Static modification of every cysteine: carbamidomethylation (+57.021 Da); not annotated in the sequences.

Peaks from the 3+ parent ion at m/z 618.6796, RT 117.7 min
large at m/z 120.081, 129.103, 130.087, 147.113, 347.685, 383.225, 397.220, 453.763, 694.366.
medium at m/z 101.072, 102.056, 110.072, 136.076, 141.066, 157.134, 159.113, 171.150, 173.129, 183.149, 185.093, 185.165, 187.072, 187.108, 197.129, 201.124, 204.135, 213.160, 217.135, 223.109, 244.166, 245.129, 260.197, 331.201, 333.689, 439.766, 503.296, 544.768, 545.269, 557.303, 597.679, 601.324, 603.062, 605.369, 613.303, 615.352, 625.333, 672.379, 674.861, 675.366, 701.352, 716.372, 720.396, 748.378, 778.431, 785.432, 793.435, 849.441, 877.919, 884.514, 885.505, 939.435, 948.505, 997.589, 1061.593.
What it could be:
- ADLTRHVLVEDVM(ox)VLK (prob. 0.99)
Chemical formula: C81H140N22O25S; Theoretical neutral mass: 1853.0081 Da; Precursor mass error: +4.8 ppm; Explained intensity: 55%; Bonds covered: 12 of 15; Taxon: Homo sapiens; Observed mass: 1853.017 Da
Assigned peaks:
y1: 147.113
y2: 260.197
y5: 605.369
y6: 720.396
y7: 849.441
y8: 948.505
y9: 1061.593
b2: 187.072
b5: 557.303
b6: 694.366
b6(2+): 347.685
b7: 793.435
b7(2+): 397.220
b8(2+): 453.763
b9(2+): 503.296
b11(2+): 625.333
b12(2+): 674.861
b13(2+): 748.378
y1-H2O: 129.103
y1-NH3: 130.087
y8-CH4SO: 884.514
y9-CH4SO: 997.589
VL-CO internal: 185.165
VL internal: 213.160
imm(E): 102.056
imm(H): 110.072
b12(2+) 13C: 675.366

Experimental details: Sample origin: Homo sapiens. The sample was digested using trypsin. Acquired with HCD fragmentation.